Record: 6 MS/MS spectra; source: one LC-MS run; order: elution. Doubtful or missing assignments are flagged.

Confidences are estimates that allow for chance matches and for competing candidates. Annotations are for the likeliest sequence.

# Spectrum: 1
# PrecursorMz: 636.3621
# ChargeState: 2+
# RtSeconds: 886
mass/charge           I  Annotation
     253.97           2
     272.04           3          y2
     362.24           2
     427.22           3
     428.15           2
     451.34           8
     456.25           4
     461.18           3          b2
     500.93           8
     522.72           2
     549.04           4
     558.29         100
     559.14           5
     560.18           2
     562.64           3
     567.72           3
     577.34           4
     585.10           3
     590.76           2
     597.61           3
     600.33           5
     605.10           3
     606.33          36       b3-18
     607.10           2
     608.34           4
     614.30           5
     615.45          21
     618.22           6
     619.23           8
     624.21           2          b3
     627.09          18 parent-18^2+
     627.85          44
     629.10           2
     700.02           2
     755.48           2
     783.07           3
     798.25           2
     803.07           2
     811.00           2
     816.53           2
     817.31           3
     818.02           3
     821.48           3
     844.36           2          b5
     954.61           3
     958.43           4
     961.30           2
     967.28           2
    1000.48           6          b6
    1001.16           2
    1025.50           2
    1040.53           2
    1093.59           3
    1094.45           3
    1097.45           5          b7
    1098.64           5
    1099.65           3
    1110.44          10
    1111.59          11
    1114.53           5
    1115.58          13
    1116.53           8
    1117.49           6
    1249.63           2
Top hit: (+304.21)-GVYGYRPR
Match confidence: very likely, 90%
Mass error: -0.8 ppm; Source protein: 2-oxoadipate dehydrogenase complex component E1 (Dhtkd1, A2ATU0); Order taken from the database: G1-V2, G4-Y5

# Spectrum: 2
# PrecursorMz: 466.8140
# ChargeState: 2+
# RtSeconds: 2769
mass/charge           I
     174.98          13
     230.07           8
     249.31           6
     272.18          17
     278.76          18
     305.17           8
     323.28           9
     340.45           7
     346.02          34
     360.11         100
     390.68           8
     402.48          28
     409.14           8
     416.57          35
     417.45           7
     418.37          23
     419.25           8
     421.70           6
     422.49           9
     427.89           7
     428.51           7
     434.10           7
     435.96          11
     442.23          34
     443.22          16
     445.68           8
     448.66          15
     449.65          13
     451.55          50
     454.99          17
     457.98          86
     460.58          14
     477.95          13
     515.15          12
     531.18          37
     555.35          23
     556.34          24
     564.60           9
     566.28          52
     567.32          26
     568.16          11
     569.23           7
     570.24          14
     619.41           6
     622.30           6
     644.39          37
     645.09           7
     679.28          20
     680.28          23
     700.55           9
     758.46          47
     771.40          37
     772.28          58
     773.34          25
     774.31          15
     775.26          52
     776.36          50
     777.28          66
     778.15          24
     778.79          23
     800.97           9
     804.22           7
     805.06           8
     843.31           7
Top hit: no confident match

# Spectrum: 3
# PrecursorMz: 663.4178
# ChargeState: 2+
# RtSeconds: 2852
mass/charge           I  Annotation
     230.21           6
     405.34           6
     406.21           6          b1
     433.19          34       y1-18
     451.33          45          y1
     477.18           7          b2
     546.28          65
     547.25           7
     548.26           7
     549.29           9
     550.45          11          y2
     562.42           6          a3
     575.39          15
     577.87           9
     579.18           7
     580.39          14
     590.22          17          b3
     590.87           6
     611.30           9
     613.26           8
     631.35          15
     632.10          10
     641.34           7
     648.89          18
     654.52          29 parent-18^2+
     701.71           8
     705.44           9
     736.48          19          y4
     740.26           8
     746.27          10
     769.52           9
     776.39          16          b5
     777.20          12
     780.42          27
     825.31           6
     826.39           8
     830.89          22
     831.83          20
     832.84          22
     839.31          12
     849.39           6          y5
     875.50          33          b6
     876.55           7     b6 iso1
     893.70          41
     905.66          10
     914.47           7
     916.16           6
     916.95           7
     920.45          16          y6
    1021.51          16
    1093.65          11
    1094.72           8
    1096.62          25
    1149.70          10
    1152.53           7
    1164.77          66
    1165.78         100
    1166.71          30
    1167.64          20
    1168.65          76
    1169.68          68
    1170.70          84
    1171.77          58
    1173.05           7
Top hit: (+304.21)-TALGEVK(+304.21)
Match confidence: very likely, 90%
Mass error: -0.1 ppm; Source protein: 2-oxo-4-hydroxy-4-carboxy-5-ureidoimidazoline decarboxylase (Urad, Q283N4); Order taken from the database: G4-E5

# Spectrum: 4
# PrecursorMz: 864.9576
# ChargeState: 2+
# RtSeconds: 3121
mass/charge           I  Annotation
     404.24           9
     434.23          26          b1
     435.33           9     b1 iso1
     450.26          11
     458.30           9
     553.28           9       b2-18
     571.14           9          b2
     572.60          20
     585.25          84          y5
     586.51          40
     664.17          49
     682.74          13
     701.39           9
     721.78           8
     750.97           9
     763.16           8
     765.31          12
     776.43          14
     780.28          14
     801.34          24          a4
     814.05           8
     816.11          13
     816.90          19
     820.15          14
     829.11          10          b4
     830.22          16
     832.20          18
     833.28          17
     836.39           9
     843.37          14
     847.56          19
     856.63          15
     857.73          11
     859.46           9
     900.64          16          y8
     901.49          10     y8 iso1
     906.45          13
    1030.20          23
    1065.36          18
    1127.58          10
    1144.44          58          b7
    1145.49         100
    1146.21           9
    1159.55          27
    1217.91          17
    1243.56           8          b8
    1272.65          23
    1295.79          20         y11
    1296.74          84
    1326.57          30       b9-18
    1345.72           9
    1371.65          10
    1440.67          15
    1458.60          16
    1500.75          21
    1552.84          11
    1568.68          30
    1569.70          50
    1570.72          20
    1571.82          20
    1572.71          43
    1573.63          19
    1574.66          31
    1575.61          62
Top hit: (+304.21)-EHEESLDVTIPR
Match confidence: very likely, 90%
Mass error: -0.5 ppm; Order taken from the database: S5-D7, T9-R12

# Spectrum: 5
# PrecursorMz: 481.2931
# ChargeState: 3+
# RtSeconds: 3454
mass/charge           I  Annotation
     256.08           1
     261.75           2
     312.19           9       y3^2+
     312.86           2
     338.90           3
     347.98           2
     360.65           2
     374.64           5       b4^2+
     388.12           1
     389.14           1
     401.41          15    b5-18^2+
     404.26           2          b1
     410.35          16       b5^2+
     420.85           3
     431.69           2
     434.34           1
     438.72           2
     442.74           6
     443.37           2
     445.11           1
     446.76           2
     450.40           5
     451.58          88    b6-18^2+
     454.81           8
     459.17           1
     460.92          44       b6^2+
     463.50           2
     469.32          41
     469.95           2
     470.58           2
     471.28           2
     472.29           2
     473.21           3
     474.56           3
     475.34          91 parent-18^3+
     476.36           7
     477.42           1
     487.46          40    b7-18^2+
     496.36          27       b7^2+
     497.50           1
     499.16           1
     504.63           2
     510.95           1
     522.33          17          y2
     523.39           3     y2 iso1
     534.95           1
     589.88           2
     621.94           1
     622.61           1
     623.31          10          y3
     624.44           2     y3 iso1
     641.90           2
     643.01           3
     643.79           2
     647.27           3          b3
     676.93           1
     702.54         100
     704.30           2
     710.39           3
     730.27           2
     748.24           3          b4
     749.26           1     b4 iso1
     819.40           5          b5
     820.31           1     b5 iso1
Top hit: (+304.21)-VWGTATAK(+304.21)
Match confidence: near certain, 99%
Mass error: -0.8 ppm; Order taken from the database: W2-G3

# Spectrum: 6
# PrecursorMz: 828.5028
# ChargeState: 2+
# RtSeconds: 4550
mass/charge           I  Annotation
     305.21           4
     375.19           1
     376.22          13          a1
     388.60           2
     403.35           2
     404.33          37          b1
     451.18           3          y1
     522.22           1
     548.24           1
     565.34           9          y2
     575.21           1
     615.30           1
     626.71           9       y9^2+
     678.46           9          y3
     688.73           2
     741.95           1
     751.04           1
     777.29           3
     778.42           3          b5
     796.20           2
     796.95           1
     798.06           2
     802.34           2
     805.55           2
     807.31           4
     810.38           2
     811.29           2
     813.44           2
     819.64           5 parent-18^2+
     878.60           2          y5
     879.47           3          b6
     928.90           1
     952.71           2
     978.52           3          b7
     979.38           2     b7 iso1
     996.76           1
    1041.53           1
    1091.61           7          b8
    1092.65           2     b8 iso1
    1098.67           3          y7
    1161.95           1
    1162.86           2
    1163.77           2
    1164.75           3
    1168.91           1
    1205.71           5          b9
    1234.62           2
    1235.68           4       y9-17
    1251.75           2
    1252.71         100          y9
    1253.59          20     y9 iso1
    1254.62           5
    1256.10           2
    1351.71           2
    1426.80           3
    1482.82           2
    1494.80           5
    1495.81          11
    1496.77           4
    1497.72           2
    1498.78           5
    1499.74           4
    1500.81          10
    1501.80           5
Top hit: (+304.21)-VPGGYTVINK(+304.21)
Match confidence: near certain, 99%
Mass error: +0.4 ppm; Source protein: Homogentisate 1,2-dioxygenase (Hgd, O09173); Order taken from the database: P2-G3, G4-Y5

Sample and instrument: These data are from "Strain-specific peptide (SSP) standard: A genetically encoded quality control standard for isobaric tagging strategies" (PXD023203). The specimen is from Mus musculus. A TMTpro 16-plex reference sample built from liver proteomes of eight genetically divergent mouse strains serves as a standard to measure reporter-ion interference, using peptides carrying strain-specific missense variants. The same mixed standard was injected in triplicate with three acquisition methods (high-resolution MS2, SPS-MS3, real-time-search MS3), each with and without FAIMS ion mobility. Recorded for this sample: material: liver; mixed channels: liver from 8 mouse strains (129S1/SvImJ, A/J, C57BL/6J, CAST/EiJ, NOD/ShiLtJ, NZO/HlLtJ, PWK/PhJ, WSB/EiJ). The sample was digested using trypsin. The instrument was Orbitrap Eclipse, and the fragmentation method was CID. Fragment m/z values are accurate only to about 0.5.